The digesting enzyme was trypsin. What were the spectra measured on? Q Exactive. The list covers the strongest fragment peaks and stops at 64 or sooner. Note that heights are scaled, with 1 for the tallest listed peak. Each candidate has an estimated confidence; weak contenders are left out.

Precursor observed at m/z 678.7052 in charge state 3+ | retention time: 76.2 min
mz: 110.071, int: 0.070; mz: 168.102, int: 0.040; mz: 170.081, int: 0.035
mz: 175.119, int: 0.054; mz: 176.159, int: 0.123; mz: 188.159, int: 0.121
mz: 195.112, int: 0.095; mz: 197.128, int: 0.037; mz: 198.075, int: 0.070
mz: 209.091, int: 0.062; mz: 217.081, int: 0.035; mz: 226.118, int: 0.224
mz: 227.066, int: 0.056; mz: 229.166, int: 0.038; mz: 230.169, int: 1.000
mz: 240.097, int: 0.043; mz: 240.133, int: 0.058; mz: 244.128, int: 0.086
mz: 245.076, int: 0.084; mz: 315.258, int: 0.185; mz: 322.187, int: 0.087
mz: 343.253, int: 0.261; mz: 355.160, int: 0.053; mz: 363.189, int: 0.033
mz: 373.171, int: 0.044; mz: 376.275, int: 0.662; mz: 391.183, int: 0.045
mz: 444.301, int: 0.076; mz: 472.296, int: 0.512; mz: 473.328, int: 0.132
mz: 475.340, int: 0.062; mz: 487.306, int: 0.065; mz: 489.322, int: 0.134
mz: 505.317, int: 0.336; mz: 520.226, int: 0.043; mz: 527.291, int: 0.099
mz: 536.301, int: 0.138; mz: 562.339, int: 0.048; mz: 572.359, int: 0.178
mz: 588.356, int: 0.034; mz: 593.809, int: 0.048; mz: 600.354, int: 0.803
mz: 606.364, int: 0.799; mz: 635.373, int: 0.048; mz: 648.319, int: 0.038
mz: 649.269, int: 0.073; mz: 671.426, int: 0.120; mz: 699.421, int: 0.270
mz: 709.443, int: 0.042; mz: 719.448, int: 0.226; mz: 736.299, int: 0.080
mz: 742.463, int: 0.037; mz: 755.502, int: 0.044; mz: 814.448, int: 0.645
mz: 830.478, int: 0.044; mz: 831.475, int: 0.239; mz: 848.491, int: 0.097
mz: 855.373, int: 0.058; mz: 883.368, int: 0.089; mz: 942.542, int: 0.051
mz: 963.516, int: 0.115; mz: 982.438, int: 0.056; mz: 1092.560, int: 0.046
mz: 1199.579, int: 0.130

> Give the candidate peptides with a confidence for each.
* IEQVDK[TMT6plex]EDEITEK[TMT6plex], 99%

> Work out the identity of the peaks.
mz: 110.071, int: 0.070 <unassigned>; mz: 168.102, int: 0.040 <unassigned>; mz: 170.081, int: 0.035 <unassigned>
mz: 175.119, int: 0.054 <unassigned>; mz: 176.159, int: 0.123 <unassigned>; mz: 188.159, int: 0.121 <unassigned>
mz: 195.112, int: 0.095 <unassigned>; mz: 197.128, int: 0.037 <unassigned>; mz: 198.075, int: 0.070 <unassigned>
mz: 209.091, int: 0.062 <unassigned>; mz: 217.081, int: 0.035 <unassigned>; mz: 226.118, int: 0.224 <unassigned>
mz: 227.066, int: 0.056 <unassigned>; mz: 229.166, int: 0.038 <unassigned>; mz: 230.169, int: 1.000 <whole tag>
mz: 240.097, int: 0.043 <unassigned>; mz: 240.133, int: 0.058 <unassigned>; mz: 244.128, int: 0.086 <unassigned>
mz: 245.076, int: 0.084 <unassigned>; mz: 315.258, int: 0.185 <unassigned>; mz: 322.187, int: 0.087 <unassigned>
mz: 343.253, int: 0.261 <unassigned>; mz: 355.160, int: 0.053 <unassigned>; mz: 363.189, int: 0.033 <unassigned>
mz: 373.171, int: 0.044 <unassigned>; mz: 376.275, int: 0.662 <y1>; mz: 391.183, int: 0.045 <unassigned>
mz: 444.301, int: 0.076 <unassigned>; mz: 472.296, int: 0.512 <unassigned>; mz: 473.328, int: 0.132 <unassigned>
mz: 475.340, int: 0.062 <unassigned>; mz: 487.306, int: 0.065 <y2-18>; mz: 489.322, int: 0.134 <unassigned>
mz: 505.317, int: 0.336 <y2>; mz: 520.226, int: 0.043 <unassigned>; mz: 527.291, int: 0.099 <b7-18^2>
mz: 536.301, int: 0.138 <b7^2>; mz: 562.339, int: 0.048 <unassigned>; mz: 572.359, int: 0.178 <int. VDK[TMT6plex]>
mz: 588.356, int: 0.034 <y3-18>; mz: 593.809, int: 0.048 <b8^2>; mz: 600.354, int: 0.803 <unassigned>
mz: 606.364, int: 0.799 <y3>; mz: 635.373, int: 0.048 <unassigned>; mz: 648.319, int: 0.038 <unassigned>
mz: 649.269, int: 0.073 <unassigned>; mz: 671.426, int: 0.120 <unassigned>; mz: 699.421, int: 0.270 <unassigned>
mz: 709.443, int: 0.042 <unassigned>; mz: 719.448, int: 0.226 <y4>; mz: 736.299, int: 0.080 <unassigned>
mz: 742.463, int: 0.037 <unassigned>; mz: 755.502, int: 0.044 <unassigned>; mz: 814.448, int: 0.645 <unassigned>
mz: 830.478, int: 0.044 <y5-18>; mz: 831.475, int: 0.239 <unassigned>; mz: 848.491, int: 0.097 <y5>
mz: 855.373, int: 0.058 <unassigned>; mz: 883.368, int: 0.089 <unassigned>; mz: 942.542, int: 0.051 <b6>
mz: 963.516, int: 0.115 <y6>; mz: 982.438, int: 0.056 <unassigned>; mz: 1092.560, int: 0.046 <y7>
mz: 1199.579, int: 0.130 <unassigned>